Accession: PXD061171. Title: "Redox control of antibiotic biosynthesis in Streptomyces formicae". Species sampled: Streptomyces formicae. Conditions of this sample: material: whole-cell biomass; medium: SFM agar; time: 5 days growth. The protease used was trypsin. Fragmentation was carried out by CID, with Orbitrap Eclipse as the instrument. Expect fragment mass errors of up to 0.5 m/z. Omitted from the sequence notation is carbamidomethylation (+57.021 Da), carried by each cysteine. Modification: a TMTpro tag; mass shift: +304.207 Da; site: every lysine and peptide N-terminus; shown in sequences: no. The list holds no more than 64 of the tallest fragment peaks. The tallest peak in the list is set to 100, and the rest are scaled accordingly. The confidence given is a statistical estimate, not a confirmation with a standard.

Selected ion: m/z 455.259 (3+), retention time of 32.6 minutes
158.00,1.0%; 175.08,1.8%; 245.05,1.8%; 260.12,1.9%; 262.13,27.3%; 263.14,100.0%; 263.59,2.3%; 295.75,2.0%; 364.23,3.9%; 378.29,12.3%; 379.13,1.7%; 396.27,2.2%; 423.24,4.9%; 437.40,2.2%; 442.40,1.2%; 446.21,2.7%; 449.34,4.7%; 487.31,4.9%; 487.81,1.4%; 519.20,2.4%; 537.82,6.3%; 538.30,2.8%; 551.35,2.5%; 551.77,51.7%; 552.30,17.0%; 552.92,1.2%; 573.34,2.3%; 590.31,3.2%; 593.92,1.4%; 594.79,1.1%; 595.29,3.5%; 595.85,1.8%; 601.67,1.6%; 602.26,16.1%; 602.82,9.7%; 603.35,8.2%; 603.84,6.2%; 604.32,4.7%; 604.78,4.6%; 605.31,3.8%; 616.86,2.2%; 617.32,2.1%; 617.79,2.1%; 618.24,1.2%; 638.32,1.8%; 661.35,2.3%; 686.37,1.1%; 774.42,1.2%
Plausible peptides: {"RELAAQESR": "secure, 99%"}
Modifications: only the fixed ones | Elemental formula: C50[13C]7H99N17[15N]2O19 | Calculated monoisotopic mass: 1362.7540 Da | Explained intensity: 28% | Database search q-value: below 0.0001 | Order taken from the database: R1-L3
Annotation:
ion	m/z
y2	262.13
y4	519.20
y6	661.35
b5++	423.24
b6++	487.31
b7++	551.77
b8++	595.29